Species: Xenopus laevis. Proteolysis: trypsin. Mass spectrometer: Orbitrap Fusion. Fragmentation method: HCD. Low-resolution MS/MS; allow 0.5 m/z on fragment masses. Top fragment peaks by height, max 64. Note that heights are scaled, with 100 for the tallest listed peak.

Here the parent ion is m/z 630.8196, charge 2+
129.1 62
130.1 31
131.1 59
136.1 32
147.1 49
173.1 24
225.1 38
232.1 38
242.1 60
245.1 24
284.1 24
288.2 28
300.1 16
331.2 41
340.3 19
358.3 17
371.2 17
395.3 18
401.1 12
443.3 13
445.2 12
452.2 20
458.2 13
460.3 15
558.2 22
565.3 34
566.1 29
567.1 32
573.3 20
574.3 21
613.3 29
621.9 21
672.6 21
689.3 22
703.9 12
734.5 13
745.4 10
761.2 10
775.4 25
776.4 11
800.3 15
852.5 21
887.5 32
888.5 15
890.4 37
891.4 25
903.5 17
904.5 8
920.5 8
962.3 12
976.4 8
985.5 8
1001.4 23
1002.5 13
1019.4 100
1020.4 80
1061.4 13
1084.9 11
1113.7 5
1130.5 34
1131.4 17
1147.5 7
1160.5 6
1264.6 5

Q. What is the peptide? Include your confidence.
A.
* LQEDSDLELAK (0.99)

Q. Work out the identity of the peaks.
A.
147.1,y_1 +K
331.2,y_3 +LA
460.3,y_4 +E
775.4,y_7 +SDL
890.4,y_8 +D
1019.4,y_9 +E
1147.5,y_10 +Q
574.3,y_10++
242.1,b_2 +LQ
371.2,b_3 +E
129.1,y_1-H2O
443.3,y_4-NH3
1001.4,y_9-H2O
1130.5,y_10-NH3
225.1,b_2-NH3
458.2,a_4
573.3,b_5 or y_5
621.9,precursor-H2O++
776.4,y_7 13C
891.4,y_8 13C
1002.5,y_9-H2O 13C
1020.4,y_9 13C
1131.4,y_10-NH3 13C

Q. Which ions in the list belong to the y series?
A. y1, y3, y4, y7, y8, y9 and y10.

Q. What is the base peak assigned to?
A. The peak at m/z 1019.4 is the ion y_9, which here means the last 9 residues (EDSDLELAK), charge 1+.